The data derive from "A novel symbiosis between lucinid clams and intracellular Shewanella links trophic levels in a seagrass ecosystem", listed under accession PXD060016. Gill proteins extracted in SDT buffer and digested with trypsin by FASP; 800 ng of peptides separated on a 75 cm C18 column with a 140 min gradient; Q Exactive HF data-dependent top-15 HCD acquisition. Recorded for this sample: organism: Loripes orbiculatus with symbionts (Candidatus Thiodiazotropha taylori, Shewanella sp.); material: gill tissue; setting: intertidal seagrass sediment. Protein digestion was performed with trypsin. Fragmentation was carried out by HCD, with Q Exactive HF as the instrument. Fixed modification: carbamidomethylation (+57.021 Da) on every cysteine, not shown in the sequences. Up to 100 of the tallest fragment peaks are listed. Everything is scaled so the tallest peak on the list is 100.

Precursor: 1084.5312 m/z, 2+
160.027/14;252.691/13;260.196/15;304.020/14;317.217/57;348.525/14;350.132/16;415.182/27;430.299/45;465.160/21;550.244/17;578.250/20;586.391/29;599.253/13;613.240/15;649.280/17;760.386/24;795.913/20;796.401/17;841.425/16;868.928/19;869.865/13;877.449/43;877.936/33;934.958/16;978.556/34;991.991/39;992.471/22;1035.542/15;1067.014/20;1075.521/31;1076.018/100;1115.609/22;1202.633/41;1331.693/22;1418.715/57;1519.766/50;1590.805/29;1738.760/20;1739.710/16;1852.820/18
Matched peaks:
mz,ion
260.196,y2
317.217,y3
430.299,y4
586.391,y6
978.556,y9
1115.609,y10
1202.633,y11
1331.693,y12
1418.715,y13
1519.766,y14
760.386,y14²⁺
1590.805,y15
795.913,y15²⁺
877.449,y16²⁺
934.958,y17²⁺
415.182,b4
578.250,b5
649.280,b6
1738.760,b16
869.865,b16²⁺
868.928,y16-NH3²⁺
1075.521,parent-H2O²⁺
1076.018,parent-NH3²⁺
350.132,int. DYA
Best hit: ADIDYATSESHTQYGVIGIK
Assignment confidence: 99%
Competing matches: none close
Molecular formula: C95H146N24O34
Calculated monoisotopic mass: 2167.0433 Da
Error: +2.1 ppm
Backbone bonds with an ion: 13 of 19
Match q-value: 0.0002
Order not fixed by the main ion series: A1-I3, T12-Y14, G15-V16, I19-K20